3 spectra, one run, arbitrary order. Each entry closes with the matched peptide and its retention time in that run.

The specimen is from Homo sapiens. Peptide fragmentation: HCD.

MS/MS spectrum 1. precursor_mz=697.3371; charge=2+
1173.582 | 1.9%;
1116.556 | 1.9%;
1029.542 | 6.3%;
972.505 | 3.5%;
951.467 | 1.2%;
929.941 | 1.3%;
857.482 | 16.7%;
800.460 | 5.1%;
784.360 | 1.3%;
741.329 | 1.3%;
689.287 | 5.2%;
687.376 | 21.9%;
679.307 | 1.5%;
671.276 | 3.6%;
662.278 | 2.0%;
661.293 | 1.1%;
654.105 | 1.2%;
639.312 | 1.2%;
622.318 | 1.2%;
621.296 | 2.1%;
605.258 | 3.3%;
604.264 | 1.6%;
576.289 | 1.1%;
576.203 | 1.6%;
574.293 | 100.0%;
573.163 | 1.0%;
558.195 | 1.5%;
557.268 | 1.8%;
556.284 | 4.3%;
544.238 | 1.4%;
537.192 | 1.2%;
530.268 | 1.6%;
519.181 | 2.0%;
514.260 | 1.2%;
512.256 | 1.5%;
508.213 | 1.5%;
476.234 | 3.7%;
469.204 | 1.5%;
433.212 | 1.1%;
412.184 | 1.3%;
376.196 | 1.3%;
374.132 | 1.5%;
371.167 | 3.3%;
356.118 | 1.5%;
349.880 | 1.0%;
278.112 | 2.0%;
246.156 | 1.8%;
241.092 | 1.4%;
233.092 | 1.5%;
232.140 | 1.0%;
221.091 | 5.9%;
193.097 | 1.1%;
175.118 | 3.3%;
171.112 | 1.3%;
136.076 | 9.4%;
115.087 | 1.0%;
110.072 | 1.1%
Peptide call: YGGSGDGLIPTGSGR
Probability correct: 0.99
Matched peaks:
m/z 574.293: y6
m/z 687.376: y7
m/z 857.482: y9
m/z 136.076: Y immonium
m/z 221.091: b2
m/z 689.287: b8-H2O
m/z 800.460: y8
m/z 556.284: y6-H2O
m/z 972.505: y10
m/z 175.118: y1
m/z 278.112: b3
m/z 519.181: b6-H2O
m/z 1116.556: y12
m/z 1173.582: y13
m/z 557.268: y6-NH3
m/z 576.203: b7-H2O
m/z 376.196: y4
m/z 171.112: int GL
m/z 537.192: b6
m/z 193.097: a2
m/z 232.140: y2
Recorded at 36.0 min

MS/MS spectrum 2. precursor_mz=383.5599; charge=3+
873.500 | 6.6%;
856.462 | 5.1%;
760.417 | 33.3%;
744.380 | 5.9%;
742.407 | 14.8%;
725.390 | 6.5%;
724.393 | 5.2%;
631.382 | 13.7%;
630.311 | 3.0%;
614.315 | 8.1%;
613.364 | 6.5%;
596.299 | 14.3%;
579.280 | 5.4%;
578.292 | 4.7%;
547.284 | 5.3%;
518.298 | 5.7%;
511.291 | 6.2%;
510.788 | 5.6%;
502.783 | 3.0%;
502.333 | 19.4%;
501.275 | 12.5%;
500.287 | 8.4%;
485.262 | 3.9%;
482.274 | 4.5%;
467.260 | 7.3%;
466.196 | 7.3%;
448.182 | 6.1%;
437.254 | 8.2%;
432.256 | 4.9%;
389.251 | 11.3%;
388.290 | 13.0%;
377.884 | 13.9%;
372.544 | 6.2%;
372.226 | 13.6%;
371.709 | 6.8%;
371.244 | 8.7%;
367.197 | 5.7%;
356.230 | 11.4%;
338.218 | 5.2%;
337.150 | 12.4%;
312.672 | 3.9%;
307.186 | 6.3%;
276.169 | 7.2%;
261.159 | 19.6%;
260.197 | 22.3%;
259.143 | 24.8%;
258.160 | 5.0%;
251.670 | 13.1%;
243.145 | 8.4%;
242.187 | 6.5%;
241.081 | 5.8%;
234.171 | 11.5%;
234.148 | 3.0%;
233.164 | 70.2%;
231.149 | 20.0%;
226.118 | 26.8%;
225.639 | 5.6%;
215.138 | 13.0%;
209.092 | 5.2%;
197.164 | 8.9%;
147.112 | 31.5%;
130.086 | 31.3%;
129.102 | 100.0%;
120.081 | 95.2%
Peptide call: KFLEENKIK
Probability correct: 0.99
Matched peaks:
m/z 129.102: y1-H2O
m/z 120.081: F immonium
m/z 233.164: int FL-CO
m/z 760.417: y6
m/z 147.112: y1
m/z 130.086: y1-NH3
m/z 259.143: b2-NH3
m/z 260.197: y2
m/z 261.159: int FL
m/z 502.333: y4
m/z 742.407: y6-H2O
m/z 377.884: p-NH3(3+)
m/z 372.226: b3-NH3
m/z 251.670: y4(2+)
m/z 388.290: y3
m/z 356.230: int NKI
m/z 389.251: b3
m/z 371.244: b3-H2O
m/z 243.145: int NK
m/z 500.287: b4-H2O
m/z 437.254: y7(2+)
m/z 276.169: b2
m/z 371.709: y6-H2O(2+)
m/z 873.500: y7
m/z 613.364: y5-H2O
m/z 242.187: y2-H2O
m/z 307.186: y5-H2O(2+)
m/z 511.291: y8(2+) iso1
m/z 518.298: b4
m/z 510.788: y8(2+)
m/z 258.160: b2-H2O
m/z 630.311: b5-NH3
Recorded at 29.1 min

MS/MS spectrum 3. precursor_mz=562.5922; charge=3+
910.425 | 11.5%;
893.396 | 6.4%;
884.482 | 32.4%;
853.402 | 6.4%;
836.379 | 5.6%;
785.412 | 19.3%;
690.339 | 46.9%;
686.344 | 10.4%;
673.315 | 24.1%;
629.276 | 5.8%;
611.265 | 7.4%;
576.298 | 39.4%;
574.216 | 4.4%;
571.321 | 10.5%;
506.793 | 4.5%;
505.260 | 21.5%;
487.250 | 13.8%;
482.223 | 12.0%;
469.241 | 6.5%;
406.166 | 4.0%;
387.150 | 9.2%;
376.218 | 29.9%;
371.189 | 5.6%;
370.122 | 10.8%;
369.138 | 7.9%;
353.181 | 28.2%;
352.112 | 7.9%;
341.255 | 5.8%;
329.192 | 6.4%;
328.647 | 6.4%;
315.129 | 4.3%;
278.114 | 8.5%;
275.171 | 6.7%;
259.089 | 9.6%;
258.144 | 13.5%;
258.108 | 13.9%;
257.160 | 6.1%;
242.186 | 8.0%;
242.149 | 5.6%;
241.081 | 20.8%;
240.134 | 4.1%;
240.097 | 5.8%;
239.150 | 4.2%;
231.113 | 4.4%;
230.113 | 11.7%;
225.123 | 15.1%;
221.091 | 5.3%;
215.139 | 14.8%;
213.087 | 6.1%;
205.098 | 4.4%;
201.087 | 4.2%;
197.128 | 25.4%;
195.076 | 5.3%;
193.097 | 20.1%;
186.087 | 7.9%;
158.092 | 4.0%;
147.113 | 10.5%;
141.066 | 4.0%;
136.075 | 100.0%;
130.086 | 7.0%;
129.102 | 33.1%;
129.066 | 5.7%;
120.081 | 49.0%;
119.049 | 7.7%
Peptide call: ELQEEFGYNAETQK
Probability correct: 0.98
Matched peaks:
m/z 136.075: Y immonium
m/z 120.081: F immonium
m/z 690.339: y6
m/z 576.298: y5
m/z 129.102: y1-H2O
m/z 376.218: y3
m/z 353.181: b3-H2O
m/z 673.315: y6-NH3
m/z 505.260: y4
m/z 193.097: int GY-CO
m/z 225.123: b2-H2O
m/z 215.139: a2
m/z 258.108: int QE
m/z 487.250: y4-H2O
m/z 258.144: y2-NH3
m/z 482.223: b4-H2O
m/z 230.113: int TQ
m/z 910.425: y8
m/z 147.113: y1
m/z 387.150: int QEE
m/z 278.114: int YN
m/z 186.087: int NA
m/z 369.138: int QEE-H2O
m/z 611.265: b5-H2O
m/z 130.086: y1-NH3
m/z 275.171: y2
m/z 893.396: y8-NH3
m/z 853.402: y7
m/z 257.160: y2-H2O
m/z 240.097: int QE-H2O
m/z 629.276: b5
m/z 836.379: y7-NH3
m/z 371.189: b3
m/z 242.149: int LQ
m/z 221.091: int GY
m/z 205.098: int FG
m/z 315.129: int NAE
m/z 201.087: int AE
m/z 158.092: int NA-CO
Recorded at 36.6 min